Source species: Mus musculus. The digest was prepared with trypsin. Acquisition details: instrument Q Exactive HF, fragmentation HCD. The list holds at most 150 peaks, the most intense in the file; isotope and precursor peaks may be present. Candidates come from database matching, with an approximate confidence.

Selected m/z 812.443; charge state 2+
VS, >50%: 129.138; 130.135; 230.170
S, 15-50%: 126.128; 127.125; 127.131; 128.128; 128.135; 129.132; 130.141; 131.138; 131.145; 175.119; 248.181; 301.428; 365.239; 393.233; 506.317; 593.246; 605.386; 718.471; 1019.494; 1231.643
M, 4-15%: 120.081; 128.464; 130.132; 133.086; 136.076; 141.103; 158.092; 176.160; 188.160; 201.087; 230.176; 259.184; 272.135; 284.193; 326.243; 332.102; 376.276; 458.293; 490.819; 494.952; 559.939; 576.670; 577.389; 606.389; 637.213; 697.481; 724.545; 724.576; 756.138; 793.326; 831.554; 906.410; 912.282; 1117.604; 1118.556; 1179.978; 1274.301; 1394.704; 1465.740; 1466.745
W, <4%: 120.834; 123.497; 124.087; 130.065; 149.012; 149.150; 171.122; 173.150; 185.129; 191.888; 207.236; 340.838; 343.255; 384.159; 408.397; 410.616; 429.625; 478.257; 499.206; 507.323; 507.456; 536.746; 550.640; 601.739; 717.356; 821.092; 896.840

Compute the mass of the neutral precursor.
1622.871 Da; that is (m/z − 1.00728) times 2.

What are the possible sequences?
(tmt)-YLVLIAESC(cam)GNR (very strong)

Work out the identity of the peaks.
y1 (175.119), y5 (593.246), y7 (793.326), y8 (906.410), y9 (1019.494), y10 (1118.556), y11 (1231.643), b1 (393.233), b2 (506.317), b3 (605.386), b4 (718.471), b5 (831.554), y1-NH3 (158.092), y2-NH3 (272.135), a1 (365.239), a3 (577.389), internal IA (185.129), internal AE (201.087), internal LVL (326.243), internal C(cam)GN (332.102), immonium Y (136.076), cleaved tag (230.170), reporter ion (126.128), reporter ion (127.125), reporter ion (127.131), reporter ion (128.128), reporter ion (128.135), reporter ion (129.132), reporter ion (129.138), reporter ion (130.132), reporter ion (130.135), reporter ion (130.141), reporter ion (131.138), reporter ion (131.145), b2 13C (507.323), b3 13C (606.389)

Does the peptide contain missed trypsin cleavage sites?
Zero missed sites.

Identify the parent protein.
Striated muscle-specific serine/threonine-protein kinase (Speg, Q62407), residues 3029 to 3040.

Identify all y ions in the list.
y1, y5, y7, y8, y9, y10 and y11.

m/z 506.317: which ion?
The identity of the m/z 506.317 peak is b2: the first 2 residues (YL), charge 1+.